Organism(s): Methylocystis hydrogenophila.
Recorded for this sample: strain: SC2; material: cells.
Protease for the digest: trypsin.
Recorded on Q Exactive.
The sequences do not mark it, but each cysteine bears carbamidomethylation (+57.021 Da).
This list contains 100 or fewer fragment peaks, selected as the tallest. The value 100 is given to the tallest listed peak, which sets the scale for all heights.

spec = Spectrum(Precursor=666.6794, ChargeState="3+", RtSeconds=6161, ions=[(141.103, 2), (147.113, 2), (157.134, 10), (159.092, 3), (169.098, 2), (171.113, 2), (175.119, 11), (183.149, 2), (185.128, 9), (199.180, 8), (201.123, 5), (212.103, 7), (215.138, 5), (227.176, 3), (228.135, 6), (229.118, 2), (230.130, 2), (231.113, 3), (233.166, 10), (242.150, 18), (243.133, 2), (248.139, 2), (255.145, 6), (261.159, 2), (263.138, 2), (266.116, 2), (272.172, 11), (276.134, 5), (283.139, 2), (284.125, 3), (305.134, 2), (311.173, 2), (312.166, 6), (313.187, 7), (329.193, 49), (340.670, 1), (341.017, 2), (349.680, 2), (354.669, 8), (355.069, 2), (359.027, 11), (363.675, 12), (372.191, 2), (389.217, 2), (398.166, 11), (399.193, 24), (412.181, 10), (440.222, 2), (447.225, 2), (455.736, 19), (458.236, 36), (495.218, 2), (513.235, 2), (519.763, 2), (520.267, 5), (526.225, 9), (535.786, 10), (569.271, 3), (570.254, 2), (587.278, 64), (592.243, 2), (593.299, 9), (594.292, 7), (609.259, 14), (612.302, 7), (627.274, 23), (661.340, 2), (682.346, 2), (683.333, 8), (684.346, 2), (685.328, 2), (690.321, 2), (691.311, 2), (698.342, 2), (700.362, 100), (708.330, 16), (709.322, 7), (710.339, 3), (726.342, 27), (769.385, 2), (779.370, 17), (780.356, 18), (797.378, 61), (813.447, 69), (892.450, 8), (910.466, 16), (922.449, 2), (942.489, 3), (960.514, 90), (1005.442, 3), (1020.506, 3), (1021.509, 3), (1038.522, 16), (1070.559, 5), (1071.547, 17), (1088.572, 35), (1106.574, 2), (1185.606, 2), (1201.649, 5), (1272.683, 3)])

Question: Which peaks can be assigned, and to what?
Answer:
700.362 → y_6
960.514 → y_8
813.447 → y_7
587.278 → y_5
797.378 → b_8
329.193 → y_3
458.236 → y_4
1088.572 → y_9
726.342 → b_7
627.274 → b_6
780.356 → b_8-NH3
242.150 → IQ internal
779.370 → b_8-H2O
1071.547 → y_9-NH3
910.466 → b_9
708.330 → b_7-H2O
1038.522 → b_10
609.259 → b_6-H2O
272.172 → y_2
398.166 → b_4
175.119 → y_1
535.786 → y_9-H2O 2+
412.181 → PADQ internal
233.166 → FL-CO internal
157.134 → AI-CO internal
526.225 → b_5
185.128 → AI internal
892.450 → b_9-H2O
683.333 → y_6-NH3
199.180 → LL-CO internal
612.302 → PADQTV internal
709.322 → b_7-NH3
313.187 → AIQ internal
212.103 → b_2
255.145 → a_3
312.166 → y_3-NH3
1201.649 → y_10
276.134 → QF internal
1070.559 → y_9-H2O
215.138 → LE-CO internal
201.123 → TV internal
284.125 → PAD internal
227.176 → LL internal
1021.509 → b_10-H2O isotope
1020.506 → b_10-H2O
942.489 → y_17 2+
1272.683 → y_11
569.271 → y_5-H2O
698.342 → a_7
682.346 → y_6-H2O
243.133 → LE internal
248.139 → QF-CO internal
283.139 → b_3
389.217 → IQF internal
141.103 → PA-CO internal
570.254 → y_5-NH3
169.098 → PA internal
261.159 → FL internal
769.385 → a_8
171.113 → VA internal
440.222 → y_4-H2O
266.116 → b_3-NH3

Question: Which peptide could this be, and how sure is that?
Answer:
- NPADQTVAIQFLLEEGPR | 0.99

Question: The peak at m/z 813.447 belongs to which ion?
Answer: That's y_7 at m/z 813.447, in other words the last 7 residues (LLEEGPR), charge 1+.

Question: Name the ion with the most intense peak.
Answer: m/z 700.362, ion y_6, the last 6 residues (LEEGPR), charge 1+.